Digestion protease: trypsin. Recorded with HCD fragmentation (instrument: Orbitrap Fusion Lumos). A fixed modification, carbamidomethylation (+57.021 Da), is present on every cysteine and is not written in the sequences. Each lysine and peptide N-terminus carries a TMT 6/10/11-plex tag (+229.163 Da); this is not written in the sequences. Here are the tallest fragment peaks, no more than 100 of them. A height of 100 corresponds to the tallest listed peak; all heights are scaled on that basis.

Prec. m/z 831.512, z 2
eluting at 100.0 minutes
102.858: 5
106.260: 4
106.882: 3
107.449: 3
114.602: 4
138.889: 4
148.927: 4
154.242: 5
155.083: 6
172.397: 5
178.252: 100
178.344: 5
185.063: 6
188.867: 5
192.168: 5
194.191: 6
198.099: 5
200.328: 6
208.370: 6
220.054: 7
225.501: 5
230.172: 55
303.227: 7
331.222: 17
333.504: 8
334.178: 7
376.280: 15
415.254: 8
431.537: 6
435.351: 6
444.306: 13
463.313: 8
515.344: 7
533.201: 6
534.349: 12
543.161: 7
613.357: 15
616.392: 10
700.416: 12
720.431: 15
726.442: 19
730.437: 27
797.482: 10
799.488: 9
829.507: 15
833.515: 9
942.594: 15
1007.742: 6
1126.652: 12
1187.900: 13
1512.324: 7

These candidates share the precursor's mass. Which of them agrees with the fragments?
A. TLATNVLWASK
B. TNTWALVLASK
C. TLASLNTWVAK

A
A count of matched b and y ions gives 12 for A, 4 for B and 6 for C.

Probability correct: 99%
Peak assignments:
* 230.172 = whole tag
* 730.437 = b(5)
* 331.222 = b(1)
* 942.594 = b(7)
* 720.431 = y(4)
* 829.507 = b(6)
* 376.280 = y(1)
* 444.306 = b(2)
* 534.349 = y(3)
* 616.392 = b(4)
* 833.515 = y(5)
* 463.313 = y(2)
* 303.227 = a(1)
* 515.344 = b(3)